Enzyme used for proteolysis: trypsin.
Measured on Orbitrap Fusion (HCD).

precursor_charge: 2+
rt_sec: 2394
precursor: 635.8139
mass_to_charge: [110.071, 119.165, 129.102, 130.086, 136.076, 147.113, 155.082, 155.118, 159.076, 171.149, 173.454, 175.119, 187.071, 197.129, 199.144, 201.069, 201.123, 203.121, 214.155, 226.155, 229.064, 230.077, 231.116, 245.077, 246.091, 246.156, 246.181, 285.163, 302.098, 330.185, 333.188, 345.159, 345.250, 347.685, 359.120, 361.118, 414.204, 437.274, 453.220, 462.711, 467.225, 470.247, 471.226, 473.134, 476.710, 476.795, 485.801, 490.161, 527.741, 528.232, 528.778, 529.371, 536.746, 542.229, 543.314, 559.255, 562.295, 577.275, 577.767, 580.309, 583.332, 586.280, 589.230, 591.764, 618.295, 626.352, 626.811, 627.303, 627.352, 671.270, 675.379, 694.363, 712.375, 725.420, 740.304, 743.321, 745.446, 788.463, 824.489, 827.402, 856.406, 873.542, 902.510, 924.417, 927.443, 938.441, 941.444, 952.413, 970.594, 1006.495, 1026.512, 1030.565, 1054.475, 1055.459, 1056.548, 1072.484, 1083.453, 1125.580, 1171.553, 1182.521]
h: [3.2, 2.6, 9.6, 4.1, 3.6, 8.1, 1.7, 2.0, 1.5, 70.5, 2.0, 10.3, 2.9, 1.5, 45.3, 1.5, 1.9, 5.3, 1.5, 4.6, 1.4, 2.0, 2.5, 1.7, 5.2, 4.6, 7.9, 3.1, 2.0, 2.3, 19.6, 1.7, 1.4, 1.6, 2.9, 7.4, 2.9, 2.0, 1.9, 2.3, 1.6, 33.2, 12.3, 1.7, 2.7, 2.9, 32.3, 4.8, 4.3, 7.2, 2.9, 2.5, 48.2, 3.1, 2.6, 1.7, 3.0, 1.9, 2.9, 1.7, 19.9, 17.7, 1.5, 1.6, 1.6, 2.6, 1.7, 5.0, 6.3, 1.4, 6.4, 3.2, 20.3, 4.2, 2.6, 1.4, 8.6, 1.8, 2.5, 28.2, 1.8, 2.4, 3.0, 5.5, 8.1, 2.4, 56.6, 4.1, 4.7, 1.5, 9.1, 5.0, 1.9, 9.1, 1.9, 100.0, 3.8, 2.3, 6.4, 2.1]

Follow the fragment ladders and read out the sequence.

Taking the precursor at m/z 635.8139 with its charge of 2+, we get a neutral mass of 1269.613 Da.

The y series is read from the C-terminus and starts from water plus a proton (19.018):
y1 175.119: +156.101 = R
y2 246.156: +71.037 = A
y3 333.188: +87.032 = S
y4 470.247: +137.059 = H
y5 583.332: +113.085 = L/I
y6 712.375: +129.043 = E
y7 827.402: +115.027 = D
y8 941.444: +114.042 = N
y9 1072.484: +131.040 = M
y10 1171.553: +99.069 = V
Interval from the last y ion to the full peptide (MH+): 99.07 = V

Reading from the N-terminal end, the b series starts at a proton (1.007):
b2 199.144: +198.137 = a gap consistent with V + V
b3 330.185: +131.041 = M
b5 559.255: +229.070 = a gap that may be D + N (this step gives no order)
b? 938.441: +379.186 = residues left unassigned
Whole peptide (MH+, less water) minus the last b ion: 314.17 = a gap that may be K + W (this step gives no order)

Peptide: VVMNDEIHSAR | calculated mass: 1269.614 Da. The ladders do not distinguish L from I.

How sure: 0.99
Fragment ions:
m/z 1072.484: y9
m/z 171.149: a2
m/z 941.444: y8
m/z 536.746: y9^2
m/z 199.144: b2
m/z 470.247: y4
m/z 827.402: y7
m/z 712.375: y6
m/z 583.332: y5
m/z 333.188: y3
m/z 586.280: y10^2
m/z 471.226: y8^2
m/z 175.119: y1
m/z 1055.459: y9-17
m/z 361.118: int. MND
m/z 528.232: y9-17^2
m/z 1171.553: y10
m/z 924.417: y8-17
m/z 203.121: int. VM-28
m/z 246.091: int. MN
m/z 627.303: p-17^2
m/z 490.161: int. MNDE
m/z 246.156: y2
m/z 527.741: y9-18^2
m/z 694.363: y6-18
m/z 110.071: Imm-H
m/z 542.229: b5-17
m/z 414.204: y7^2
m/z 577.767: y10-17^2
m/z 359.120: int. NDE
m/z 231.116: int. VM
m/z 938.441: b8
m/z 462.711: y8-17^2
m/z 330.185: b3
m/z 230.077: int. ND
m/z 453.220: y4-17
m/z 1054.475: y9-18
m/z 577.275: y10-18^2
m/z 626.811: p-18^2
m/z 345.159: int. VMN
m/z 559.255: b5
m/z 245.077: int. DE
m/z 347.685: y6-18^2
m/z 467.225: int. EIHS
m/z 159.076: int. SA
m/z 671.270: b6-17